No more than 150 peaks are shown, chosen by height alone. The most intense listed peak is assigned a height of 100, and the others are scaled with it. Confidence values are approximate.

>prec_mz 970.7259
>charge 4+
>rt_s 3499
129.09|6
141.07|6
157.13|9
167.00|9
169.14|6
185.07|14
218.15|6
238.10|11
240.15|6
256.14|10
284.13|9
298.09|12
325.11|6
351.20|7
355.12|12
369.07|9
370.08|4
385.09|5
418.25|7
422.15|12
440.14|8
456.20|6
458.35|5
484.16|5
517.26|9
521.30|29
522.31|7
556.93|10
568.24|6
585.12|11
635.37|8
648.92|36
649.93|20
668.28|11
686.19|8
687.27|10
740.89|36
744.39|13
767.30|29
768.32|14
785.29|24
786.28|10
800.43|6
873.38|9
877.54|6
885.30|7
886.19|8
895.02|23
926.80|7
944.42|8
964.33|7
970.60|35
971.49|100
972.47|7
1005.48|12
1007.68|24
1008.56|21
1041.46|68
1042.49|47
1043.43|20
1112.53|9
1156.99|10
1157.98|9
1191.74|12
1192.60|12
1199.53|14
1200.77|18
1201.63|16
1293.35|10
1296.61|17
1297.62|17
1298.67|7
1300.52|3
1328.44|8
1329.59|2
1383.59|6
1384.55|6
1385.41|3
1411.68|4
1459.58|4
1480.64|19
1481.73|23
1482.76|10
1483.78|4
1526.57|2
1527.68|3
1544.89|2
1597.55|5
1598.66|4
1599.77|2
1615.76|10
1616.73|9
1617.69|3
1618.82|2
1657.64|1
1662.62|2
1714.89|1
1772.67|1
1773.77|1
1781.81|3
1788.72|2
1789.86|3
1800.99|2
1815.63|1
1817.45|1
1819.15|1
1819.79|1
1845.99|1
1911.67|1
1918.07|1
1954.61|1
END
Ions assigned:
129.09,y_1-H2O
218.15,y_2
256.14,a_3
284.13,b_3
355.12,b_4
418.25,y_4
456.20,b_5
517.26,y_5
521.30,y_11++
556.93,y_12++
585.12,b_6
648.92,y_14++
668.28,b_7-H2O
686.19,b_7
687.27,y_7
740.89,y_16++
744.39,y_8
767.30,b_8-H2O
768.32,b_8-H2O 13C
785.29,b_8
786.28,b_8 13C
873.38,y_9
895.02,b_17++
944.42,y_10
1007.68,b_19++
1041.46,y_11
1042.49,y_11 13C
1112.53,y_12
1191.74,b_23-H2O++
1199.53,y_13
1200.77,b_23++
1296.61,y_14
1297.62,y_14 13C
1300.52,y_26++
1383.59,y_15
1459.58,b_29-H2O++
1480.64,y_16
1788.72,b_17
1789.86,y_36-H2O++
Ranking: {"PGEATETVPAAEQELHQPQVESAPSPSAPAEGAVVAEAK": "very high, 99%"}
Formula: C166H263N45O62
Precursor error: -1.7 ppm
Cleavages seen: 22 of 38
From protein: Nascent polypeptide-associated complex subunit alpha isoform X1 (naca.S, A0A8J1MBE5)
Protein positions: 2-40
Precursor neutral mass: 3878.874 Da
Order not fixed by the main ion series: P1-E3, P9-Q13, E14-Q17, P18-Q19, V20-A23, A33-V34, A36-E37, A38-K39

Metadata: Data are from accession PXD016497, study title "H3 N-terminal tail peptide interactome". Species of origin: Xenopus laevis. Sample conditions: material: egg extract; extract: biotinylated H3.3 N-terminal tail peptide pull-down, streptavidin beads. The digest was prepared with trypsin. Note that the data were acquired on Orbitrap Fusion with HCD fragmentation. Expect fragment mass errors of up to 0.5 m/z.